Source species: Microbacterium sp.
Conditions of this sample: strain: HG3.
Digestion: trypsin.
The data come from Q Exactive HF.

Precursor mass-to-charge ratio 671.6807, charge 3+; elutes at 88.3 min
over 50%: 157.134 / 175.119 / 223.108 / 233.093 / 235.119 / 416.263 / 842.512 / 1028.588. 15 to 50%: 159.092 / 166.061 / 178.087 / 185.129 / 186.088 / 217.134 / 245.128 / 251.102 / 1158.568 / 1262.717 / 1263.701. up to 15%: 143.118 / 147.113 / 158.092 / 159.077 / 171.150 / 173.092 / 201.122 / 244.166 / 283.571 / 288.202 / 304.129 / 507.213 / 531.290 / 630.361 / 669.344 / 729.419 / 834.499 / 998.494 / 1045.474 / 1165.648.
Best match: YSANAPFPHWIVVDLQR, probability 99%
Mods: none
Elemental formula: C95H137N25O24
Precursor error: -3.3 ppm
Backbone bonds with an ion: 11 of 16
Neutral mass: 2012.020 Da
Residues the ladder does not order: Y1-S2, A3-A5, P6-F7, L15-Q16
Fragment ions:
mz,ion
158.092,y1-NH3
159.077,int SA
159.092,imm. W
175.119,y1
186.088,int AN
217.134,int PF-CO
223.108,a2
233.093,b2-H2O
235.119,int PH
245.128,int PF
251.102,b2
304.129,b3-H2O
416.263,y3
507.213,b5
531.290,y4
630.361,y5
729.419,y6
842.512,y7
1028.588,y8
1165.648,y9
1262.717,y10